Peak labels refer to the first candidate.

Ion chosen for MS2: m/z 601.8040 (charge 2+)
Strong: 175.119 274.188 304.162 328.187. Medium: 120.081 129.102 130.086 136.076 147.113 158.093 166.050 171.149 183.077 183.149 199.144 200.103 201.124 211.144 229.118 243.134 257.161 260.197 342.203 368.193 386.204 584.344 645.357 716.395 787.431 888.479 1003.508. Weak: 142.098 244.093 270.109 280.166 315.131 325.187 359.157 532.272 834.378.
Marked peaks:
175.119,y1
304.162,y2
532.272,y4
645.357,y5
716.395,y6
787.431,y7
888.479,y8
1003.508,y9
200.103,b2
315.131,b3
158.093,y1-NH3
183.077,b2-NH3
342.203,LID internal
359.157,DTAA internal
Leading candidate: AQDTAALIDER (high)
Theoretical neutral mass: 1201.5939 Da | Mass error: -0.4 ppm | Share of listed intensity explained: 38% | Protein match: Methyl-accepting chemotaxis protein (TDE_2783, Q73IZ4) | Residues the ladder does not order: A1-Q2, I8-D9

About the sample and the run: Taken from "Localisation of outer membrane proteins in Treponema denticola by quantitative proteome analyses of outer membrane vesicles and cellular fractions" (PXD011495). Sample organism: Treponema denticola ATCC 35405. Conditions of this sample: strain: ATCC 35405. The protein sample was treated with trypsin for digestion. For these measurements the instrument was Q Exactive and fragmentation was done by HCD.